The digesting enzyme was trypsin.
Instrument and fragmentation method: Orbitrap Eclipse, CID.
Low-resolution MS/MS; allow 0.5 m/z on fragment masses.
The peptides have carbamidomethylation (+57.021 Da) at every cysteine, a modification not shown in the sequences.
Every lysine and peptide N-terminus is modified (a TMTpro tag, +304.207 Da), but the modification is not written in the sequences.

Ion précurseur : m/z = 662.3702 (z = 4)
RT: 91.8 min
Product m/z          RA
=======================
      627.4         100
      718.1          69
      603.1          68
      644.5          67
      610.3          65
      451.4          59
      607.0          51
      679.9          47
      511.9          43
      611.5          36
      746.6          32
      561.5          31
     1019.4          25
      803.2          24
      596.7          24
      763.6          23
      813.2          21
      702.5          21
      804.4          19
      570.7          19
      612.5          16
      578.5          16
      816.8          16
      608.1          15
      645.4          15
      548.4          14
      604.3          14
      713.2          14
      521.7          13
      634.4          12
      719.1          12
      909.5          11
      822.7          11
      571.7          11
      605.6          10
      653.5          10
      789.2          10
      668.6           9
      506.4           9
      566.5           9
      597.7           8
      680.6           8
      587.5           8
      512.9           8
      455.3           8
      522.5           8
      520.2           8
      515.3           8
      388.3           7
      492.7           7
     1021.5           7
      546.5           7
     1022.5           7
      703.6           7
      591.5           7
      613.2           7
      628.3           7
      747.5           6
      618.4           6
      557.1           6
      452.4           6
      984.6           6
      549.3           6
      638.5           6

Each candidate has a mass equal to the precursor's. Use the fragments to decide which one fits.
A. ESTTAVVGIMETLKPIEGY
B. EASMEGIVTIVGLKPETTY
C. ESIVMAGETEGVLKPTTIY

B
Matched b and y fragment ions: 3 for A, 11 for B and 5 for C.

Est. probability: 99%
Peak annotations: 610.3 [y5], 578.5 [y7^2], 607.0 [y8^2], 713.2 [y10^2], 763.6 [y11^2], 813.2 [y12^2], 909.5 [b6], 668.6 [b10^2], 718.1 [b11^2], 746.6 [b12^2], 803.2 [b13^2], 603.1 [b9-H2O^2], 1019.4 [b14^2 or y16-H2O^2]